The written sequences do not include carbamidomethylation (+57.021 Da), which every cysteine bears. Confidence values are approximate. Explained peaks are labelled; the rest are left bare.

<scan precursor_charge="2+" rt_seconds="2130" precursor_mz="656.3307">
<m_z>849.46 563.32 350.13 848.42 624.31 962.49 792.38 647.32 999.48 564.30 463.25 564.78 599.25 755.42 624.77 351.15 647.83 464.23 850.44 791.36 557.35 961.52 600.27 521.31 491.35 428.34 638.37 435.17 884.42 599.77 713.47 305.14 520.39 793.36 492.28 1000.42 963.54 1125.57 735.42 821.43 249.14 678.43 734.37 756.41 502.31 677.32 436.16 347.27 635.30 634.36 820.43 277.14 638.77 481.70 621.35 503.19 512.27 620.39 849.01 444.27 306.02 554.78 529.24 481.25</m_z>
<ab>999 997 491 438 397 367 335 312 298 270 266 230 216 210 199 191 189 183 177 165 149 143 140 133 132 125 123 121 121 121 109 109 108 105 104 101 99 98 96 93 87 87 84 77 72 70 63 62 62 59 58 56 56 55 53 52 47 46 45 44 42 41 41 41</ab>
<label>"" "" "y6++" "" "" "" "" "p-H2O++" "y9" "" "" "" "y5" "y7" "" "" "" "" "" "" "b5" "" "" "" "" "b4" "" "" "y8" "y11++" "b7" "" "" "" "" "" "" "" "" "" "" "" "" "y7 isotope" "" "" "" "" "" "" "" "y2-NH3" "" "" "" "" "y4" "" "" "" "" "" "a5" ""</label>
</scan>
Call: IAKDEGVSAM[Oxidation]FK (prob. 99%)
Formula: C57H94N14O19S | Precursor mass error: -5.5 ppm | Intensity explained: 22% | Bond coverage: 7 of 11 | Neutral mass: 1310.647 Da | Order not shown by the fragments: A2-K3, A9-K12

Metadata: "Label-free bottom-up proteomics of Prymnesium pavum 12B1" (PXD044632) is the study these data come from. The sample is from Prymnesium parvum. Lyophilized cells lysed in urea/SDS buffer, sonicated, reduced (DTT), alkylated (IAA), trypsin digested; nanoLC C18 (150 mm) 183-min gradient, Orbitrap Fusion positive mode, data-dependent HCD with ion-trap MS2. The digest was prepared with trypsin. Fragmentation: CID; instrument: Orbitrap Fusion. The fragment scans are low resolution (about ±0.5 m/z).